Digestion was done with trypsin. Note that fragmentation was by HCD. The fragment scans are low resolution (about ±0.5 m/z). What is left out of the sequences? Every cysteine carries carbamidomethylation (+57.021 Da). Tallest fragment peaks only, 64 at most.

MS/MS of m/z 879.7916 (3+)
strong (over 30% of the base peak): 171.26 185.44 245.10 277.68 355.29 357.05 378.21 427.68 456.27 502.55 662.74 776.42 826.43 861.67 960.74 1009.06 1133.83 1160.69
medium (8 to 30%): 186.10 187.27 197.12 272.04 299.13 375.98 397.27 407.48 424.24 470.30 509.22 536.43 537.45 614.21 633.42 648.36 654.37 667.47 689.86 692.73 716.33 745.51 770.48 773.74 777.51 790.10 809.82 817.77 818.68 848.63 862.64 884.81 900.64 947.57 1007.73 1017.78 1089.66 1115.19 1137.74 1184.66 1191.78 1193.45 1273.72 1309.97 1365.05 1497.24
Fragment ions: 776.42 is y8, 960.74 is y10 +AL, 1089.66 is y11 +E, 1160.69 is y12 +A, 1273.72 is y13 +I, 1184.66 is y24²⁺, 171.26 is b2 +VA, 456.27 is b5 +VAD, 537.45 is b6-H2O, 777.51 is y8 M+1
Matches: {"VAVADVGTNSSHLLIAEALPGDAGGFR": "90%"}
Mods: none | Chemical formula: C115H185N33O38 | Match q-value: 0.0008 | Source protein: Exopolyphosphatase (DR_A0185, Q9RYW9) | Protein positions: 3-29 | Protein's organism: Deinococcus radiodurans | Neutral mass: 2636.353 Da